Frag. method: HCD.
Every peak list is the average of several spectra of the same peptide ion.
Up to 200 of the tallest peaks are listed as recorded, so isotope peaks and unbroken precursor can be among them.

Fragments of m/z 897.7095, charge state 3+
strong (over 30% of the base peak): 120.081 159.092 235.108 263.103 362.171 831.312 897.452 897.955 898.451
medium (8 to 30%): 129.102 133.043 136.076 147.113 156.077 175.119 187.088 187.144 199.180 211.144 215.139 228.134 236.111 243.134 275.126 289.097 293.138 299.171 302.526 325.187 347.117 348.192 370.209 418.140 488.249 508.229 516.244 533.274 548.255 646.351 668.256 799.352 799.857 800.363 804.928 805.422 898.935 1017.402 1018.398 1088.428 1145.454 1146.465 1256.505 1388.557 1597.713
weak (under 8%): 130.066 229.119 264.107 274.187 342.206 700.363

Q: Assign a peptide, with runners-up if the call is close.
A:
  DFVWC(+57.02)QEEPLNQGAWYC(+57.02)SQHH (confidence 99%)

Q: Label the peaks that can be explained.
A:
mz,ion
120.08,imm. F
133.04,imm. C(cam)
136.08,imm. Y
156.08,y1
159.09,imm. W
211.14,int. PL
228.13,int. LN
235.11,a2
236.11,a2 iso1
263.10,b2
264.11,b2 iso1
275.13,y2-H2O
289.10,int. C(+57.02)Q
293.14,y2
325.19,int. PLN
347.12,int. WC(+57.02)
362.17,b3
418.14,int. C(+57.02)QE
508.23,y4
548.26,b4
668.26,y5
799.35,y13++
799.86,y13++ iso1
800.36,y13++ iso2
831.31,y6
1017.40,y7
1018.40,y7 iso1
1088.43,y8
1145.45,y9
1146.47,y9 iso1
1256.51,y10-NH3
1597.71,y13

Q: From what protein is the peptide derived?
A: 2-oxoglutarate dehydrogenase E1 component (sucA, P0AFG3), residues 868 to 888.

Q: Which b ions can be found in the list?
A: b2, b3 and b4.

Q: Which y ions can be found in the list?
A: y1, y2, y4, y5, y6, y7, y8, y9 and y13.

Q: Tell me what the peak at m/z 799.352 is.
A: The ion observed at m/z 799.352 is y13++. It represents the last 13 residues (PLNQGAWYCSQHH), charge 2+.